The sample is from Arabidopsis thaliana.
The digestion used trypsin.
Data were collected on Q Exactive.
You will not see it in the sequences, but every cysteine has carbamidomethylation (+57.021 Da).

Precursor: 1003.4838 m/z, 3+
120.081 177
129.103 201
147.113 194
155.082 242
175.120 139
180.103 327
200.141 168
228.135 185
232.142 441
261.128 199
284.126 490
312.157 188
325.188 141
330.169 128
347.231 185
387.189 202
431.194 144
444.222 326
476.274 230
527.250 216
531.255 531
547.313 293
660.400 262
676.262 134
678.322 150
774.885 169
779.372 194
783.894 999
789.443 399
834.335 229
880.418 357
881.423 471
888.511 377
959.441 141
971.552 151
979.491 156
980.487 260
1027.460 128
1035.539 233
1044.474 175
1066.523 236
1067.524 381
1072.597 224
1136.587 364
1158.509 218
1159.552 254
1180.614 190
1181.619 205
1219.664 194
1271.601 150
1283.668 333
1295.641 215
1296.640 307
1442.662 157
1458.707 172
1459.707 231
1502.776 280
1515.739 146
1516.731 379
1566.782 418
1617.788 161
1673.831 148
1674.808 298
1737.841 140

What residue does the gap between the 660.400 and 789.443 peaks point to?
Measured gap 129.043 versus residue mass 129.043: a match to glutamate (E).

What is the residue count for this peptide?
Its length is 28 residues.

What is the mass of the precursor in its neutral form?
3007.430 Da, where the mass equals 3 times (m/z − 1.00728).

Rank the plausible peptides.
LM[+15.9949]EGNDTGPINIGNPGEFTM[+15.9949]VELAETVK
Assignment confidence: 99%
Competing matches: none close

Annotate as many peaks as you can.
{"147.113": "y1", "347.231": "y3", "476.274": "y4", "547.313": "y5", "660.400": "y6", "789.443": "y7", "888.511": "y8", "1035.539": "y9", "1136.587": "y10", "1283.668": "y11", "1566.782": "y14", "783.894": "y14^2", "1737.841": "y16", "261.128": "b2", "676.262": "b6", "834.335": "b8", "1044.474": "b10", "1158.509": "b11", "1271.601": "b12", "1442.662": "b14", "129.103": "y1-18", "971.552": "y9-64", "1072.597": "y10-64", "1219.664": "y11-64", "1502.776": "y14-64", "774.885": "y14-18^2", "1027.460": "b10-17", "284.126": "int PGE", "312.157": "int ETV-18", "325.188": "int PIN", "330.169": "int ETV", "431.194": "int PGEF", "120.081": "imm F"}

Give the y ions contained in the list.
y1, y3, y4, y5, y6, y7, y8, y9, y10, y11, y14 and y16.

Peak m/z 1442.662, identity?
The m/z 1442.662 peak is b14, meaning the first 14 residues (LMEGNDTGPINIGN), charge 1+.